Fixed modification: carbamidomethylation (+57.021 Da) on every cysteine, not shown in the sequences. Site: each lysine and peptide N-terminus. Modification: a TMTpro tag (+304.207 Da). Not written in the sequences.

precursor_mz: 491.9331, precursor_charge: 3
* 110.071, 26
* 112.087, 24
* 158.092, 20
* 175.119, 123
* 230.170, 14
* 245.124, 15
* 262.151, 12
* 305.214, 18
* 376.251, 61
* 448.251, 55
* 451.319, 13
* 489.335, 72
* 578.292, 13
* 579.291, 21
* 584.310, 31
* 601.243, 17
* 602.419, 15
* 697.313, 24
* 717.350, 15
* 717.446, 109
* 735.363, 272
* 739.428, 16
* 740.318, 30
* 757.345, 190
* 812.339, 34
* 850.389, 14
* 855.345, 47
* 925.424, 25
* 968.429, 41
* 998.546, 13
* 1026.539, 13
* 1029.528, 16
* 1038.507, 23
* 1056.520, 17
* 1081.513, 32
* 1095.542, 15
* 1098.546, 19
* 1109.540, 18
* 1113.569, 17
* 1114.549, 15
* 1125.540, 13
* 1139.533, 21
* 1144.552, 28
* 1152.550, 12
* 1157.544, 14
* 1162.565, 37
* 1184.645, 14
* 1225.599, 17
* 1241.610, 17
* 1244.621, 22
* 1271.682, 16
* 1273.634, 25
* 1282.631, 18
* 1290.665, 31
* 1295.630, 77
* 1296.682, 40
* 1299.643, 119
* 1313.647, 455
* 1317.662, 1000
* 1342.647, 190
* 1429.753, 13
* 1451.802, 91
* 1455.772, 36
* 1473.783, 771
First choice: AIIDGTESVSR with a sodium ion in place of a proton (+21.982 Da) (unlocalised) [fairly confident, 90%]
Protein's organism: Rattus norvegicus
Measured neutral mass: 1472.777 Da
Peak labels: 112.087 Imm-R-NH3, 158.092 y1-NH3, 175.119 y1, 245.124 y2-NH3, 262.151 y2, 305.214 tag ion, 376.251 b1, 448.251 y4, 489.335 b2, 602.419 b3, 717.350 y7-H2O, 735.363 y7, 739.428 b4, 855.345 y8-NH3, 968.429 y9-NH3, 998.546 a7, 1026.539 b7, 1081.513 y10-NH3, 1098.546 y10, 1113.569 b8, 1473.783 parent

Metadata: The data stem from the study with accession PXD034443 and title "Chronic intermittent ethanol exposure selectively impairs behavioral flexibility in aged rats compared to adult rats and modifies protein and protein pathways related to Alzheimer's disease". Species: Rattus norvegicus. Experimental condition: material: hippocampus; time: young adult (8 weeks old at start); tmt mix: ethanol gavage and water gavage rats; fraction: 19. Proteins were cut into peptides with trypsin. Data were collected on Q Exactive HF.